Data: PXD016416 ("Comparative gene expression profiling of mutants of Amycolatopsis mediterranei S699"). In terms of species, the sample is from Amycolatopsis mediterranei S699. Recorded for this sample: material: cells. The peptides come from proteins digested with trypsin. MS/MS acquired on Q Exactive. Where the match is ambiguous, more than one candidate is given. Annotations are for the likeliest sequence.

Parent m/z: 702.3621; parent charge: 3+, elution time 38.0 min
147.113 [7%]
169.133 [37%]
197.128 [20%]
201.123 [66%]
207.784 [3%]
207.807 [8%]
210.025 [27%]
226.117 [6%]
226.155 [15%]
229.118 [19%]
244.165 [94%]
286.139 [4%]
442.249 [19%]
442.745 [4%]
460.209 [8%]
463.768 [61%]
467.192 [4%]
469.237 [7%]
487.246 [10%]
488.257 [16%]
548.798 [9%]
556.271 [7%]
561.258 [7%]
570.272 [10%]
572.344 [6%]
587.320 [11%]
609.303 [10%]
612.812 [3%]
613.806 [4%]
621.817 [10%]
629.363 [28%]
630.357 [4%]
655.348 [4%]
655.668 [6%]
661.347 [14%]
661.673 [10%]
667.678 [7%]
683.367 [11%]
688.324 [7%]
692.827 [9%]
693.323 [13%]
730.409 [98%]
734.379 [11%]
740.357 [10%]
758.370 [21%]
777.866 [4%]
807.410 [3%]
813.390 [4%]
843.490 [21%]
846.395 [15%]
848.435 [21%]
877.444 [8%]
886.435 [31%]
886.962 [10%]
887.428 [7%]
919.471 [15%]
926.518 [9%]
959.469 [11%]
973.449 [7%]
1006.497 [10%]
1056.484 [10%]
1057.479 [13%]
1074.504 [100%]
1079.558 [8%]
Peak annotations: -
Peptide: no peptide assigned